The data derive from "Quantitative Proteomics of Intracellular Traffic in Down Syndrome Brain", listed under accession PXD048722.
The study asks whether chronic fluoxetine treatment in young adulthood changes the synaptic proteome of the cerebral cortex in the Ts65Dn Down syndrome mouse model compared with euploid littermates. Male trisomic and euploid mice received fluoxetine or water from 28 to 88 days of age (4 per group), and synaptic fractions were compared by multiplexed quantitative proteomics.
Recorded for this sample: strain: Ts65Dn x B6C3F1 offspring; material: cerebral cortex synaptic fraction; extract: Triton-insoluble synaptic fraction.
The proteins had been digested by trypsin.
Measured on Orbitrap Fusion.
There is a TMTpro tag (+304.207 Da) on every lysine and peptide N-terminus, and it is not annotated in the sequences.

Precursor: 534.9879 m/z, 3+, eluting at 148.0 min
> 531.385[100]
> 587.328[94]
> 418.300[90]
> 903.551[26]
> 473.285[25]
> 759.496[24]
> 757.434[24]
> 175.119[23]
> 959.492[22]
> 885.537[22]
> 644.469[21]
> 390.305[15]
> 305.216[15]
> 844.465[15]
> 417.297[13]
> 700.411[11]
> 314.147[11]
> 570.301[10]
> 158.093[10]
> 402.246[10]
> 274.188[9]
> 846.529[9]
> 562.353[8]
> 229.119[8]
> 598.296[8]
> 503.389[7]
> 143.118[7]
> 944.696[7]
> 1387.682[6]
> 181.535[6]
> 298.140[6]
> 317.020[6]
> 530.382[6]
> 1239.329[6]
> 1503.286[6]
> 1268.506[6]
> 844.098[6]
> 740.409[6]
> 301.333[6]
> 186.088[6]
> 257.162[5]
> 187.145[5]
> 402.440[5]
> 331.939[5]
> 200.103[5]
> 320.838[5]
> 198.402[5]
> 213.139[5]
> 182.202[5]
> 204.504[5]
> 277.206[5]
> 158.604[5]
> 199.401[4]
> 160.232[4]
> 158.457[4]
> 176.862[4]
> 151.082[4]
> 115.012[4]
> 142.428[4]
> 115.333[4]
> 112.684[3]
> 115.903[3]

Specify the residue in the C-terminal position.
R (arginine).

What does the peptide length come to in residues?
12 residues in total.

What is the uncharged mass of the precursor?
1601.942 Da, where the mass equals 3 times (m/z − 1.00728).

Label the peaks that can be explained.
175.119 (y1) | 274.188 (y2) | 402.246 (y3) | 473.285 (y4) | 587.328 (y5) | 700.411 (y6) | 757.434 (y7) | 844.465 (y8) | 959.492 (y9) | 418.300 (b1) | 531.385 (b2) | 644.469 (b3) | 759.496 (b4) | 846.529 (b5) | 903.551 (b6) | 158.093 (y1-NH3) | 257.162 (y2-NH3) | 570.301 (y5-NH3) | 740.409 (y7-NH3) | 885.537 (b6-H2O) | 390.305 (a1) | 503.389 (a2) | 186.088 (internal-NA) | 200.103 (internal-AQ) | 229.119 (internal-LD) | 314.147 (internal-NAQ) | 305.216 (intact tag)

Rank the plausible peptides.
LLLDSGINAQVR
ID confidence: 0.99
Close rivals: n/a

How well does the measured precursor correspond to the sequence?
Referenced to the computed m/z of 534.9881, the error is -0.4 ppm.